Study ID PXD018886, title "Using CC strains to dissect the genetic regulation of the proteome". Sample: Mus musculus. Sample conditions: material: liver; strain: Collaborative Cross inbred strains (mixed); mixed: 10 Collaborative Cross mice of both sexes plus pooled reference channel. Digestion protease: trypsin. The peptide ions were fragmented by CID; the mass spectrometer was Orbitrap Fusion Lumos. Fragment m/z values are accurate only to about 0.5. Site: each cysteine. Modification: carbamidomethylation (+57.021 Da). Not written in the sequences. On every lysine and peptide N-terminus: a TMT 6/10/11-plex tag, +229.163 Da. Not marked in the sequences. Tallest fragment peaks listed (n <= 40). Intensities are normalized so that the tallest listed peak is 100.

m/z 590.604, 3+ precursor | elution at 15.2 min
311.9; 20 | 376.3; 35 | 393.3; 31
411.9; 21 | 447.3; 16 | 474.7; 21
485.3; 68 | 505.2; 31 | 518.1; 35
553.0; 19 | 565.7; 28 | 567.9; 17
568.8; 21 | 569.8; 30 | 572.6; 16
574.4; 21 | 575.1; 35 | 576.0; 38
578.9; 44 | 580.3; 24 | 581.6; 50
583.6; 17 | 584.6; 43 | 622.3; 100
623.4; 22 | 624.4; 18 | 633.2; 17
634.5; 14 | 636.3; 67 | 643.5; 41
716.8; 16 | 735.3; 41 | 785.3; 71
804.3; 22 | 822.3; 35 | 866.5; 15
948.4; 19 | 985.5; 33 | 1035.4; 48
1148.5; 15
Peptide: DCMVSYYHFYR (99%)
Share of listed intensity explained: 69% | Backbone bonds with an ion: 8 of 10 | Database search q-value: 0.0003 | Protein: Sulfotransferase 1C2 (Sult1c2, Q9D939) | Protein positions: 135-145 | Measured neutral mass: 1768.790 Da
Fragment ions: y3 = 485.3 | y4 = 622.3 | y5 = 785.3 | y5(2+) = 393.3 | y6 = 948.4 | y6(2+) = 474.7 | y7 = 1035.4 | y7(2+) = 518.1 | y8(2+) = 567.9 | y9(2+) = 633.2 | b2 = 505.2 | b3 = 636.3 | b4 = 735.3 | b5 = 822.3 | b5(2+) = 411.9 | b6 = 985.5 | b7 = 1148.5 | b7(2+) = 575.1 | b8(2+) = 643.5 | b9(2+) = 716.8 | b5-18 = 804.3 | b7-18(2+) = 565.7 | parent-18(3+) = 584.6 | y4 isotope = 623.4